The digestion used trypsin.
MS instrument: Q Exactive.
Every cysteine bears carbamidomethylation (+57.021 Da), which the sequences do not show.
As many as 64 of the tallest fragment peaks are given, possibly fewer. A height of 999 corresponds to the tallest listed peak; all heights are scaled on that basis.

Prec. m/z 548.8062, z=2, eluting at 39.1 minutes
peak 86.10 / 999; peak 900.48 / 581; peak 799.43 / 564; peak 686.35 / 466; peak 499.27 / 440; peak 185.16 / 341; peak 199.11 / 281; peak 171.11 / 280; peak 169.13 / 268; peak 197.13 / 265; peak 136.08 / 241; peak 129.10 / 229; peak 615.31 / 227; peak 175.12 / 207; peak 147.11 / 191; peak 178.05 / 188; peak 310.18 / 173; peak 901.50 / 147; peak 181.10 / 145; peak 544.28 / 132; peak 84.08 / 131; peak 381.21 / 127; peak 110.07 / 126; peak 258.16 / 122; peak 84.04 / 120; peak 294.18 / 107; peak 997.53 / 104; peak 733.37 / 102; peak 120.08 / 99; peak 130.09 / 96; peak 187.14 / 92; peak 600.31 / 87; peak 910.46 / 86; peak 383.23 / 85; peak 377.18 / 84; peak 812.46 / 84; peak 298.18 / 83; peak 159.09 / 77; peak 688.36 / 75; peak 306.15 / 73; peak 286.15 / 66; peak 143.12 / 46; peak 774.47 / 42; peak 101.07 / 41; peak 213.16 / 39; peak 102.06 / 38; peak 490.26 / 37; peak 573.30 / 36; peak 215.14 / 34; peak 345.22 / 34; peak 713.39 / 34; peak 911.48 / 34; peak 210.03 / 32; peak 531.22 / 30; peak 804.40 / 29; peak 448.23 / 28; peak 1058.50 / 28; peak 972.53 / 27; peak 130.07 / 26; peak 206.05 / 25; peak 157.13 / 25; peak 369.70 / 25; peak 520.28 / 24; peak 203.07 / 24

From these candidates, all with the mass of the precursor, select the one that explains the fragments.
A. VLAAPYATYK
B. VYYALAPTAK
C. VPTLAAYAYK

(C)

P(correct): 99%
Peak annotations: immonium K-NH3 (84.08) | immonium L/I (86.10) | y1-H2O (129.10) | y1-NH3 (130.09) | immonium Y (136.08) | y1 (147.11) | a2 (169.13) | internal PT-CO (171.11) | internal PT-H2O (181.10) | internal TL-CO (187.14) | b2 (197.13) | internal PT (199.11) | internal TL (215.14) | b3 (298.18) | internal AAY (306.15) | y2 (310.18) | internal AAYA (377.18) | y3 (381.21) | internal PTLA (383.23) | y9-H2O++ (490.26) | y9++ (499.27) | y4 (544.28) | y5 (615.31) | y6 (686.35) | y7 (799.43) | y8 (900.48) | y9 (997.53)